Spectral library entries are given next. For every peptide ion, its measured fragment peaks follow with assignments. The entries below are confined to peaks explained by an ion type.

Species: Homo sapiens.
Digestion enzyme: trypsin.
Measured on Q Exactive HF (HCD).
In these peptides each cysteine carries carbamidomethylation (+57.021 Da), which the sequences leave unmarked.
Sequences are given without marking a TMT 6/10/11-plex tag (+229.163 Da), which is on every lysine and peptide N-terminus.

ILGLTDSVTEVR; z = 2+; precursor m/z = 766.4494
112.087,458 imm(R-NH3)
158.093,1072 y1-NH3
175.119,3565 y1
230.170,10000 cleaved tag
231.098,719 int TE
257.161,910 y2-NH3
274.187,4054 y2
315.259,3524 a1
343.254,3721 b1
417.198,357 int LTDS
428.344,348 a2
456.338,1439 b2
513.360,1953 b3
598.449,541 a4
626.444,1744 b4
672.367,455 y6-H2O
690.378,4751 y6
727.493,623 b5
805.406,360 y7
842.518,2268 b6
906.452,426 y8
911.541,711 b7-H2O
929.550,1520 b7
1028.620,383 b8
1076.559,1703 y10
1189.643,2056 y11
Probability correct: 99%

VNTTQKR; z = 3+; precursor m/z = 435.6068
112.087,746 imm(R-NH3)
158.093,912 y1-NH3
175.119,4321 y1
230.170,10000 cleaved tag
301.244,1475 a1
329.239,2524 b1
443.282,2565 b2
488.791,1026 y6^2
515.351,890 y2-NH3
516.335,669 a3
526.319,511 b3-H2O
544.330,1556 b3
627.366,413 b4-H2O
643.409,626 y3-NH3
645.377,587 b4
744.457,402 y4-NH3
773.435,494 b5
976.574,523 y6
Probability correct: 99%

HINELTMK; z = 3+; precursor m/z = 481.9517
110.072,3138 imm(H)
184.118,599 b1^2
216.098,348 int NE-CO
226.082,771 int NE-H2O
230.170,9626 cleaved tag
244.093,602 int NE
297.682,5003 b3^2
339.234,2029 a1
353.689,792 b4-NH3^2
362.203,1756 b4^2
367.229,10000 b1
376.276,8520 y1
452.318,933 a2
480.313,3715 b2
507.316,4568 y2
530.308,338 y7-H2O^2
594.356,2461 b3
608.364,4631 y3
695.404,1515 a4
721.448,548 y4
723.398,2457 b4
Probability correct: 99%

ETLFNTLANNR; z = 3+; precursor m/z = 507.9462
112.087,433 imm(R-NH3)
120.081,10000 imm(F)
158.092,743 y1-NH3
175.119,1793 y1
185.128,342 int LA
186.087,464 int AN
187.144,800 int TL-CO
197.128,350 int TL-H2O
198.087,628 int NT-H2O
215.139,281 int TL
216.098,375 int NT
230.170,2018 cleaved tag
262.119,396 int FN
272.135,1225 y2-NH3
289.162,500 y2
331.217,734 a1
359.212,2693 b1
386.178,811 y3-NH3
403.205,1490 y3
432.265,1277 a2
442.250,862 b2-H2O
457.215,723 y4-NH3
460.260,6318 b2
474.242,5928 y4
545.350,2206 a3
555.334,735 b3-H2O
573.345,5859 b3
587.326,2109 y5
688.373,1063 y6
692.418,812 a4
720.413,2196 b4
784.406,494 y7-H2O
785.387,359 y7-NH3
802.416,489 y7
834.456,1332 b5
Probability correct: 99%

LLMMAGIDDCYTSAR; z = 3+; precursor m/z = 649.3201
133.043,1175 imm(C(cam))
136.076,3296 imm(Y)
143.118,2433 int GI-CO
158.092,1193 y1-NH3
171.113,643 int GI
175.119,2900 y1
229.130,618 y2-NH3
230.170,7603 cleaved tag
246.156,827 y2
276.065,624 int DC
315.259,1367 a1
316.161,782 y3-NH3
333.188,1372 y3
343.254,4474 b1
391.092,829 int DDC
417.210,597 y4-NH3
428.344,753 a2
434.236,2334 y4
456.338,7880 b2
559.385,1088 a3
587.379,10000 b3
597.299,2141 y5
690.426,994 a4
718.420,6108 b4
757.330,2868 y6
789.457,2988 b5
846.478,4474 b6
872.356,1874 y7
987.384,2795 y8
Probability correct: 99%